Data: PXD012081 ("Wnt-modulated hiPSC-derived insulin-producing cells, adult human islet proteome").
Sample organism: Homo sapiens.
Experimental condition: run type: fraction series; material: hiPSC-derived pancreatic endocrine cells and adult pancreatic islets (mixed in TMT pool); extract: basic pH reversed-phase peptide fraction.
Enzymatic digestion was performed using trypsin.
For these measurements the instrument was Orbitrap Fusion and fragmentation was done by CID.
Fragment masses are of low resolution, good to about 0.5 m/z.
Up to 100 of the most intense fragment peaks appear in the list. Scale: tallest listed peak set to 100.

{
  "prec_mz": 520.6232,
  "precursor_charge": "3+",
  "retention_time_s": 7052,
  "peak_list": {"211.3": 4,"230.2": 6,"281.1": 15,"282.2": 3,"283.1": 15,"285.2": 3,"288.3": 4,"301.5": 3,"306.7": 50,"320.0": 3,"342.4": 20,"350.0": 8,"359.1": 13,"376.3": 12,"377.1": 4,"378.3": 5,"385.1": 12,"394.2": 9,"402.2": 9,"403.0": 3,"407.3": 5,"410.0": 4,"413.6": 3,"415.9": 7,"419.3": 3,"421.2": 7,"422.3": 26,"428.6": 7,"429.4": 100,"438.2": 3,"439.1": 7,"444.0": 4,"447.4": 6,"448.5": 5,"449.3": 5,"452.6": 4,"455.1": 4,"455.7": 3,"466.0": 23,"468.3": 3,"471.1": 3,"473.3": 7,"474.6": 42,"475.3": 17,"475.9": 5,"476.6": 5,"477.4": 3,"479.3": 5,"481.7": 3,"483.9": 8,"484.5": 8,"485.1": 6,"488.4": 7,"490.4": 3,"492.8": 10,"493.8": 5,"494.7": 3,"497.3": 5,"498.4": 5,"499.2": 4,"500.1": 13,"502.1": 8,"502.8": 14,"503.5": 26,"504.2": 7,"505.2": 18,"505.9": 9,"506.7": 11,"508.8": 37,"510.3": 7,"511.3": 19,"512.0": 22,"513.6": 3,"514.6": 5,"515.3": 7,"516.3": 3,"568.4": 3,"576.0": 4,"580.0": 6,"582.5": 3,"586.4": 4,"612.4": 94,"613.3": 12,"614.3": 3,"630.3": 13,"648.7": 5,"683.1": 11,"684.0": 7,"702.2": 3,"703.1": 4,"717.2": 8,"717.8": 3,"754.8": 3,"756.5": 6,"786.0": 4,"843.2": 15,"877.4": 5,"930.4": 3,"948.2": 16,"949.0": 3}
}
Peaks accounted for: 402.2 = y3 +NIR | 612.4 = y5 +PL | 306.7 = y5^2 | 683.1 = y6 +A | 342.4 = y6^2 | 843.2 = y7 +C[+57.0215] | 422.3 = y7^2 | 630.3 = b3 +[+229.1629]-LWT | 877.4 = b5 +SC[+57.0215] | 948.2 = b6 +A | 474.6 = b6^2 | 385.1 = y3-17 | 511.3 = b2-18 | 403.0 = y3 13C | 613.3 = y5 13C
Top hit: [+229.1629]-LWTSC[+57.0215]APLNIR (99%)
PTMs: a TMT 6/10/11-plex tag on the N-terminus and carbamidomethylation on C5; Monoisotopic mass: 1558.8493 Da; Error: -1.0 ppm; Explained intensity: 34%; Backbone bonds with an ion: 5 of 10; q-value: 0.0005; Protein: Influenza virus NS1A-binding protein (IVNS1ABP, Q9Y6Y0); Position in protein: 491-501; Species: Homo sapiens; Observed mass: 1558.848 Da